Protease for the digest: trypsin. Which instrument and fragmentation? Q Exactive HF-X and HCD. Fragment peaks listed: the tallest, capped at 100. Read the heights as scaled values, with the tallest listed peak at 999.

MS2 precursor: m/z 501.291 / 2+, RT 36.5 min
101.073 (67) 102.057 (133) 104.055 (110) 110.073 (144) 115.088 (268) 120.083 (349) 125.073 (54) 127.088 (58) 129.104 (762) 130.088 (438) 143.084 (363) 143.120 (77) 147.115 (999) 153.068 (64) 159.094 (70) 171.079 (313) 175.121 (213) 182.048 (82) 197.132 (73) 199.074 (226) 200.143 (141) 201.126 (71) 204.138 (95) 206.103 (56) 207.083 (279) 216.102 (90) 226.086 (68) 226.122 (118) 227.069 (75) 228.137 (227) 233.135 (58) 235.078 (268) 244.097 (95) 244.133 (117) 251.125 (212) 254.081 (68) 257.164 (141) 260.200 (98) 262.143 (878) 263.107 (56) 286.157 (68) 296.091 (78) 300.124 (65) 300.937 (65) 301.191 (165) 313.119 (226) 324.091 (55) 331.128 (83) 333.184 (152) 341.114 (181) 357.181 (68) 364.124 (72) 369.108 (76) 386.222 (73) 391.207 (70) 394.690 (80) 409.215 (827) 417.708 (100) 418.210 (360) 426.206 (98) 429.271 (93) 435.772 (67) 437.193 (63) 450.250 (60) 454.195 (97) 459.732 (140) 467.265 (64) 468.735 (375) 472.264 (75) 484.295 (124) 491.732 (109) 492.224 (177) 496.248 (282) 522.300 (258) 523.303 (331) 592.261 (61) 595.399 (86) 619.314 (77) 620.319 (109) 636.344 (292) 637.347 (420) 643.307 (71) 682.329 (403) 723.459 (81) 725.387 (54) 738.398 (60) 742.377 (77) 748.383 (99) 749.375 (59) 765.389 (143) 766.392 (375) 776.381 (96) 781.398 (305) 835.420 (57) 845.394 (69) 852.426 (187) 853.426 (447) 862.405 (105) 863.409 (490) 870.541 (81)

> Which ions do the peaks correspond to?
147.115	y1 +K
260.200	y2 +L
595.399	y5 +HVV
723.459	y6 +Q
870.541	y7 +F
435.772	y7(2+)
643.307	b5
742.377	b6 +V
129.104	y1-H2O
130.088	y1-NH3
251.125	a2
101.073	immonium Q
104.055	immonium M
110.073	immonium H
120.083	immonium F

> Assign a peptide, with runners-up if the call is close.
#1 MFQHVVLK (secure)
Likely co-fragmented peptide: M[Oxidation]SENIFDK, charge 2, m/z 500.23; its peaks: b2 235.078, y2 262.143, b3 364.124, y3 409.215, y4 522.300, y5 636.344, y6 765.389